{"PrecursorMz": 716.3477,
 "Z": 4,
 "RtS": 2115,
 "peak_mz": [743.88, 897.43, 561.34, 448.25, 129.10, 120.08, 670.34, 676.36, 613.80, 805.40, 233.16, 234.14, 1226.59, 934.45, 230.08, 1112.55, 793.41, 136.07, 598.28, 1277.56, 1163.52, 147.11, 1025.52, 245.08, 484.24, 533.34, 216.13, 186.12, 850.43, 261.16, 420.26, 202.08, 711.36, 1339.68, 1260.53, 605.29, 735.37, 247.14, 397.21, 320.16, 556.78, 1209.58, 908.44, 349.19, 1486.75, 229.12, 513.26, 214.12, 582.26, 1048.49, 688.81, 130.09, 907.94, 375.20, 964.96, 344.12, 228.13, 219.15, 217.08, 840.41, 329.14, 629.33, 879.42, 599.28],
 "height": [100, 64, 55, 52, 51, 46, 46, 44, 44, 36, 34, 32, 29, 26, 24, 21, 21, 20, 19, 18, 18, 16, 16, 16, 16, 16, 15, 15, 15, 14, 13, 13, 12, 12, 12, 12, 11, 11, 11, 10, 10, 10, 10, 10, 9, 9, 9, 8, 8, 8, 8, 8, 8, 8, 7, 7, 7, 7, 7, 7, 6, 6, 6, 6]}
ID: KGYVIDEENDNVFINSKGEINSYSK, 0.99
Elemental formula: C125H192N32O45 | Monoisotopic mass: 2861.3719 Da | Error: -3.6 ppm | Intensity explained: 97% | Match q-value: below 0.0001 | Residues whose order the peaks leave open: K1-G2
Annotation: 120.08: imm. F | 129.10: y1-H2O | 130.09: y1-NH3 | 136.07: imm. Y | 147.11: y1 | 186.12: b2 | 202.08: NS internal | 214.12: NV internal | 216.13: y2-H2O | 217.08: DE-CO internal | 219.15: VF-CO internal | 228.13: IN internal | 229.12: ID internal | 230.08: ND internal | 233.16: FI-CO internal | 234.14: y2 | 245.08: DE internal | 247.14: VF internal | 261.16: FI internal | 320.16: GYV internal | 329.14: DNV internal | 344.12: NDN internal | 349.19: b3 | 375.20: FIN internal | 397.21: y3 | 420.26: a4 | 448.25: b4 | 484.24: y4 | 513.26: y9²⁺ | 533.34: a5 | 556.78: y10²⁺ | 561.34: b5 | 582.26: b10²⁺ | 598.28: y5 | 605.29: y11-NH3²⁺ | 613.80: y11²⁺ | 670.34: y12²⁺ | 676.36: b6 | 688.81: b12²⁺ | 711.36: y6 | 743.88: y13²⁺ | 793.41: y14²⁺ | 805.40: b7 | 840.41: y7 | 850.43: y15²⁺ | 879.42: y8-H2O | 897.43: y8 | 907.94: y16²⁺ | 908.44: y16²⁺ M+1 | 934.45: b8 | 1025.52: y9 | 1048.49: b9 | 1112.55: y10 | 1163.52: b10 | 1209.58: y11-NH3 | 1226.59: y11 | 1260.53: b11-NH3 | 1277.56: b11 | 1339.68: y12 | 1486.75: y13

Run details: Digestion: trypsin. Data were collected with HCD fragmentation on Orbitrap Exploris 480.